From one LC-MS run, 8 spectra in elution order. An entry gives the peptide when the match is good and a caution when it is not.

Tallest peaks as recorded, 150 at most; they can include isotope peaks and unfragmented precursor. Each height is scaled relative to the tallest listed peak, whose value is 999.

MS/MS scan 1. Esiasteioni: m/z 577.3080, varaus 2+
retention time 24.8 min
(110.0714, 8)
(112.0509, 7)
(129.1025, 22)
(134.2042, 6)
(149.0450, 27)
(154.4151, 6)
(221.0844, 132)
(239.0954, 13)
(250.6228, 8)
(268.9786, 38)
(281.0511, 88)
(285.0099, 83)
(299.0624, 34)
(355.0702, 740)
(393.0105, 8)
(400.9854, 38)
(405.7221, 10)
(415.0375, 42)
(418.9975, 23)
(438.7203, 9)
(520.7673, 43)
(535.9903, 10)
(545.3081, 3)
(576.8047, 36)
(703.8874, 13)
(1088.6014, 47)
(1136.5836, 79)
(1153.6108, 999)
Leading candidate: no reliable match

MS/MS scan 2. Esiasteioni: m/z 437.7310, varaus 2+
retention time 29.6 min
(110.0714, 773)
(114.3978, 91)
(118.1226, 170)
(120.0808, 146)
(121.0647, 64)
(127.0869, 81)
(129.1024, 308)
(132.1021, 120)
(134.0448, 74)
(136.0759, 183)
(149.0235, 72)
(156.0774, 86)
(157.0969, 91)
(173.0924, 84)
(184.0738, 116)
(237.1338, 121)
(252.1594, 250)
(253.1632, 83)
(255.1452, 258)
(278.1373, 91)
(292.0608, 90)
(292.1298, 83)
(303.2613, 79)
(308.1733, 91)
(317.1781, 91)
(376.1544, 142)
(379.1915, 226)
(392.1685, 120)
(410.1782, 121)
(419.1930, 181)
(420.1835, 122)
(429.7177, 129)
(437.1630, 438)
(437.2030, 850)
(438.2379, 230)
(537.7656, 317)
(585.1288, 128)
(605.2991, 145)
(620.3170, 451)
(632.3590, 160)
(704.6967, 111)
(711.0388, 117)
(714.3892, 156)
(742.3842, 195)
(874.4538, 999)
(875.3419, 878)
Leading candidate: unassigned

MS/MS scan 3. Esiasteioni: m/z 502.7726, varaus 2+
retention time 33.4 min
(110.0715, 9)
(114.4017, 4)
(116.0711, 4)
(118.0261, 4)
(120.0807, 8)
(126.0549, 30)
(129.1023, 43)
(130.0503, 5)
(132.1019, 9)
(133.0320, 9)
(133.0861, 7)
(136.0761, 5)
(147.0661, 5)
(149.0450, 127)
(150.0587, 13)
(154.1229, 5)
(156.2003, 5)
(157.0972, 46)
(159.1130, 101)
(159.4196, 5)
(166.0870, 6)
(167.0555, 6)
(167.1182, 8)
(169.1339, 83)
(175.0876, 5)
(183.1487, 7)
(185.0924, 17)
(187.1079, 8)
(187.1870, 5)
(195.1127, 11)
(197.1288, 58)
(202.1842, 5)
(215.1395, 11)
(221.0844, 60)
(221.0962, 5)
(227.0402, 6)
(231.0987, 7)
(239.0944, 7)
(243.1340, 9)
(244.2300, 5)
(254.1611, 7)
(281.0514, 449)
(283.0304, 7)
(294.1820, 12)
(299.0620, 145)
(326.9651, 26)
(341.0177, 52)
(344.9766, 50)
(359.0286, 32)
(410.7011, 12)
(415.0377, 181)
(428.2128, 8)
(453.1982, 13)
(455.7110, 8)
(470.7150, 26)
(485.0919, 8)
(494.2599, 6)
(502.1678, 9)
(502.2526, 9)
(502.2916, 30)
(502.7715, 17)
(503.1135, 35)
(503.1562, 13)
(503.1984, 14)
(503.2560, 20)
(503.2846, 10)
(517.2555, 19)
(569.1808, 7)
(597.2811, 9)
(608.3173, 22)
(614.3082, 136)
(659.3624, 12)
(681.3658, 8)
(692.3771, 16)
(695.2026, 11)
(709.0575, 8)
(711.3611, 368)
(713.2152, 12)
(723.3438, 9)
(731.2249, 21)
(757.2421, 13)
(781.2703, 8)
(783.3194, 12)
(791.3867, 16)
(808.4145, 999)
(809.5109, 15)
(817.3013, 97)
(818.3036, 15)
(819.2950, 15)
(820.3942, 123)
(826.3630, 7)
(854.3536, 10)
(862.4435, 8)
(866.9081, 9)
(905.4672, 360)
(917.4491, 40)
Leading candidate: VPPPPPNRM
How sure: high
Modified residues: none
Cleavages seen: 6 of 8
Peak identities: 150.0587 = y1; 167.1182 = internal PP-CO; 169.1339 = a2; 195.1127 = internal PP; 197.1288 = b2; 294.1820 = b3; 494.2599 = p-NH3++; 502.7715 = p++; 517.2555 = y4; 597.2811 = y5-NH3; 614.3082 = y5; 659.3624 = internal PPPPNR; 681.3658 = b7-H2O; 711.3611 = y6; 791.3867 = y7-NH3; 808.4145 = y7; 905.4672 = y8

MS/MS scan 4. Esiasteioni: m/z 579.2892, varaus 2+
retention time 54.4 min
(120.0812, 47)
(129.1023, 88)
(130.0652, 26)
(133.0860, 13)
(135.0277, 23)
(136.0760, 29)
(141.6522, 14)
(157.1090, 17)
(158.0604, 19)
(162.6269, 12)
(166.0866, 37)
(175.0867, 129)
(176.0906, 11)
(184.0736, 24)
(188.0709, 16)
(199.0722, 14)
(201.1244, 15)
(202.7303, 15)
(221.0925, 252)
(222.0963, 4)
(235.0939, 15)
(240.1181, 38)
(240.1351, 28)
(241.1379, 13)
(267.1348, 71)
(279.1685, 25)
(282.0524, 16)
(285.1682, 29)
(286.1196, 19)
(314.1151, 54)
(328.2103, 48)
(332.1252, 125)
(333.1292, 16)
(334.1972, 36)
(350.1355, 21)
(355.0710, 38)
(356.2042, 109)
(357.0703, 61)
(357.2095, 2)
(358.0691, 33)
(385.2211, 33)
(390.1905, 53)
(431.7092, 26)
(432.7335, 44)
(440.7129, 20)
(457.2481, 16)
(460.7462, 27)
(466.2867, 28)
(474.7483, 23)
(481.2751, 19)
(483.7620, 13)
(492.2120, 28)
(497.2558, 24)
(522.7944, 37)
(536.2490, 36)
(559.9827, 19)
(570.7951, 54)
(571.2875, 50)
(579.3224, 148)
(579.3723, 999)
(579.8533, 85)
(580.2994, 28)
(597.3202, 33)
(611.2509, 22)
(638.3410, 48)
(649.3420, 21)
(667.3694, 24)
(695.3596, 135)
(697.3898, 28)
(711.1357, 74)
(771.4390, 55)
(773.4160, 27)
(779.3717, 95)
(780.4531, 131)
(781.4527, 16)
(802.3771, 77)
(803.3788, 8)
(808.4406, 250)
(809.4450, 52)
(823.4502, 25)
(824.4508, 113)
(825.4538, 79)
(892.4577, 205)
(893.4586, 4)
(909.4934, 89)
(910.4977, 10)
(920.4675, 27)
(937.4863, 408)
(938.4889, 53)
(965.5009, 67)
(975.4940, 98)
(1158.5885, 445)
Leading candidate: unidentified

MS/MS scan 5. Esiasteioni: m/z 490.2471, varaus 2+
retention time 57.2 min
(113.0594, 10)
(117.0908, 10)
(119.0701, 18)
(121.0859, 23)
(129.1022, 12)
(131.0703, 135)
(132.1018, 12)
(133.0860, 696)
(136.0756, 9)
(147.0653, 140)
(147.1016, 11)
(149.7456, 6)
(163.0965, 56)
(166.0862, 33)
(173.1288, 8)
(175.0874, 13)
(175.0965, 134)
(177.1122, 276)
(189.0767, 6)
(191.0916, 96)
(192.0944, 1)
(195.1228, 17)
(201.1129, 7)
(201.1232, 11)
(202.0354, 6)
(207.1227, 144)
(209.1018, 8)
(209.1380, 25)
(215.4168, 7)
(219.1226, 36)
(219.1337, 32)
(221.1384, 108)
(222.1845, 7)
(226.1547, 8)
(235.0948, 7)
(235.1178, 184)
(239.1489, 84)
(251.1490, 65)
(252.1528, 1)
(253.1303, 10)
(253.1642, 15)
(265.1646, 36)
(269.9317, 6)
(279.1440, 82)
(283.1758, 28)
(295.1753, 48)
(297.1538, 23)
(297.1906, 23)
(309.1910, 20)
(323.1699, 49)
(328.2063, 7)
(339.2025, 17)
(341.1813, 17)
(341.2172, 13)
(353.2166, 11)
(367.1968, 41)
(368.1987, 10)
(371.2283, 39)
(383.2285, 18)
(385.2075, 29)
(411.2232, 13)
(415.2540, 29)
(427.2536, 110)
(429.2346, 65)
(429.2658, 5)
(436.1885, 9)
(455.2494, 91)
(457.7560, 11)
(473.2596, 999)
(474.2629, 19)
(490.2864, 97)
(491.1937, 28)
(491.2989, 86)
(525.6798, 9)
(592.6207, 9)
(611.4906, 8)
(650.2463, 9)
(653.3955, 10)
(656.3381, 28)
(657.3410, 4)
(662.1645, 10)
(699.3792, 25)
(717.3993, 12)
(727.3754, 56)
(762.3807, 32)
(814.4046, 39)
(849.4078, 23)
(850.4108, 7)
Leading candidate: no reliable match

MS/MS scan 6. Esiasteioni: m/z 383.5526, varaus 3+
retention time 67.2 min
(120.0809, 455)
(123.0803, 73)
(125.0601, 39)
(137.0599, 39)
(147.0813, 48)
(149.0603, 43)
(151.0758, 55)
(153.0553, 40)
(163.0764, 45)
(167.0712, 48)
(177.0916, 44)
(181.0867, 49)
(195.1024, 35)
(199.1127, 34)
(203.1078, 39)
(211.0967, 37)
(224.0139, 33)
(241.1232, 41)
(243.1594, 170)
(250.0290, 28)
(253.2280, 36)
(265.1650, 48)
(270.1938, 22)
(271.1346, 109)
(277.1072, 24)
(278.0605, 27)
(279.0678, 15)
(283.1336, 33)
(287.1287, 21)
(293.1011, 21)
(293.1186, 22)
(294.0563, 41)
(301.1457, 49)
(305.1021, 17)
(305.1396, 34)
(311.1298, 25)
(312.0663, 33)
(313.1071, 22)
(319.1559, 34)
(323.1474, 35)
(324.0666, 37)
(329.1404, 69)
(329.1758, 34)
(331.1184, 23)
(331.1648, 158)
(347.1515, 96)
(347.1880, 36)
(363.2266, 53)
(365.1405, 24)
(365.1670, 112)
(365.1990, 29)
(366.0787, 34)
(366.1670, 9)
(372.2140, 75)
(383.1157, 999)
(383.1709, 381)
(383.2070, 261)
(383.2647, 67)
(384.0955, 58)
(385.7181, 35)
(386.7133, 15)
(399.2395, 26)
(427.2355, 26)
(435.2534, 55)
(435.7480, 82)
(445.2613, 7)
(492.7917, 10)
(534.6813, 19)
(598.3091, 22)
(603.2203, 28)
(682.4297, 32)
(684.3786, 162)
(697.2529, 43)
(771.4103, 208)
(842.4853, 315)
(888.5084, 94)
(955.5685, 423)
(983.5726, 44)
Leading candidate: RLEERSVLF
How sure: low
Peak identities: 120.0809 = imm(F); 270.1938 = b2; 399.2395 = b3; 427.2355 = b7-NH3++; 435.7480 = b7++; 684.3786 = b5; 771.4103 = b6; 983.5726 = b8

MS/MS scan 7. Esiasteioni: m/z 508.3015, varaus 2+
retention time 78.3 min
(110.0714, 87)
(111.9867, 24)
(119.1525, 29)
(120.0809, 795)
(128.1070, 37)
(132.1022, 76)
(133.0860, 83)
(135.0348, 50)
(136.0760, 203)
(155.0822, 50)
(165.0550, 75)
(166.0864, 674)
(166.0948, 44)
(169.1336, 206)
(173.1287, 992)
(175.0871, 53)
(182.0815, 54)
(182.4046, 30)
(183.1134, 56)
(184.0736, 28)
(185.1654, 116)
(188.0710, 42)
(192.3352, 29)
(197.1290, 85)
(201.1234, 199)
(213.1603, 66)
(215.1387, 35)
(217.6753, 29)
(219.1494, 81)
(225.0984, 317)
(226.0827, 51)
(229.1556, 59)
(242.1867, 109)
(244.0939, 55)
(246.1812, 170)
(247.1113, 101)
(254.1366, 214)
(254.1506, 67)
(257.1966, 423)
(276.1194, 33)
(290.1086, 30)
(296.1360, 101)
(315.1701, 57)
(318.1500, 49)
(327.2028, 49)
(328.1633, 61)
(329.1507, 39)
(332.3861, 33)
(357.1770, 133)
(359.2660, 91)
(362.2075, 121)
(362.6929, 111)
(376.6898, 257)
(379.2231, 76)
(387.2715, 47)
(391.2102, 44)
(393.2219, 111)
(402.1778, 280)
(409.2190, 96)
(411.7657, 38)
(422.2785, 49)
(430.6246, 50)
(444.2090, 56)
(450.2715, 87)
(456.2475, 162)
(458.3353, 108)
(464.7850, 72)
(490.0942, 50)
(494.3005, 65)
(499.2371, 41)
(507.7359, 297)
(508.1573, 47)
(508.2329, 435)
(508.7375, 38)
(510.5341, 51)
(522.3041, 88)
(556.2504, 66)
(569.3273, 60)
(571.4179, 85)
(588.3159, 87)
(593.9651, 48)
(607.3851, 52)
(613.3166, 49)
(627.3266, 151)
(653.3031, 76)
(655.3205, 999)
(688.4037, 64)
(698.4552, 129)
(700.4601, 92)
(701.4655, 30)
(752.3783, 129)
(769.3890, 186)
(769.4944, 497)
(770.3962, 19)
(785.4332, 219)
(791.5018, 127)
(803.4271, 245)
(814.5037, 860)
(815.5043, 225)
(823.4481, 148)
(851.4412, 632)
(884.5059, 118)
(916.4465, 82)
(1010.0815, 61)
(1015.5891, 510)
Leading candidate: SHALIKSLF
How sure: medium
Peak identities: 110.0714 = imm(H); 120.0809 = imm(F); 166.0864 = y1; 225.0984 = b2; 296.1360 = b3; 391.2102 = b4-H2O; 409.2190 = b4; 464.7850 = y8++; 494.3005 = y4; 522.3041 = b5; 607.3851 = y5; 791.5018 = y7; 1015.5891 = p
Looks chimeric with: TYHPGVPVF (2+), giving 362.2075 = y3; 402.1778 = b3; 556.2504 = b5; 655.3205 = b6; 752.3783 = b7; 851.4412 = b8

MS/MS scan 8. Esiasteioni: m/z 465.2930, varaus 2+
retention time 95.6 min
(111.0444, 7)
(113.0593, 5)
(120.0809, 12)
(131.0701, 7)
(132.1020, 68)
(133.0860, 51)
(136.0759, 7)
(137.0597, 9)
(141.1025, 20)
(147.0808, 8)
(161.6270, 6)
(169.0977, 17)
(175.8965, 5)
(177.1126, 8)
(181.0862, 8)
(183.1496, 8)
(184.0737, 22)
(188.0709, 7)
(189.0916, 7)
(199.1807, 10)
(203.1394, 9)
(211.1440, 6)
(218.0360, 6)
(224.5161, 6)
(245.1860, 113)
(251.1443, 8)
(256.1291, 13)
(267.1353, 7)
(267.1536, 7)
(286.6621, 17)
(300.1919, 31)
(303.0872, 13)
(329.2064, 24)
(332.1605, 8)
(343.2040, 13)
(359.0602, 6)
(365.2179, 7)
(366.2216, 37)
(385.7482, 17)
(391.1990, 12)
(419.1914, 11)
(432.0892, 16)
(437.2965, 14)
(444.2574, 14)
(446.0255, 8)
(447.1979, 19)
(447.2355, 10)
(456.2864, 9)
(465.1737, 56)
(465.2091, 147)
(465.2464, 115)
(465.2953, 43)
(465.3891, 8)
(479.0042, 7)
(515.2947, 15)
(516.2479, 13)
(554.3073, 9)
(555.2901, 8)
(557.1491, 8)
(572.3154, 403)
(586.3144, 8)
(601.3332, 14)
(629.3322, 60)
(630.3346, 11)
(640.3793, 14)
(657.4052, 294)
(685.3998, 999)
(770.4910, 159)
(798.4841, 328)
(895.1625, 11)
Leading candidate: RSSIAGLLL
How sure: fairly high
Modified residues: none
Cleavages seen: 5 of 8
Peak identities: 132.1020 = y1; 245.1860 = y2; 286.6621 = b6++; 343.2040 = b7++; 444.2574 = b4; 456.2864 = p-H2O++; 465.2953 = p++; 515.2947 = b5; 554.3073 = b6-H2O; 555.2901 = b6-NH3; 572.3154 = b6; 657.4052 = a7; 685.3998 = b7; 770.4910 = a8; 798.4841 = b8

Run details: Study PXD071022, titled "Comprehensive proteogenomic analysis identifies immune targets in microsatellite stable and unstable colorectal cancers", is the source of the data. Taxonomy: Homo sapiens. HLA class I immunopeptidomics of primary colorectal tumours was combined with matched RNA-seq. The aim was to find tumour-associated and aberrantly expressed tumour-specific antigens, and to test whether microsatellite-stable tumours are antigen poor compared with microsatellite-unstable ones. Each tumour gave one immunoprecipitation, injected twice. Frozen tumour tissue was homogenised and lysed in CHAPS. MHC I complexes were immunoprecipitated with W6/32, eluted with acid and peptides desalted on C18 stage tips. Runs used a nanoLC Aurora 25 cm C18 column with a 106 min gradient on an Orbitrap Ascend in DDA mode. Digestion enzyme: none used. What were the spectra measured on? Orbitrap Ascend.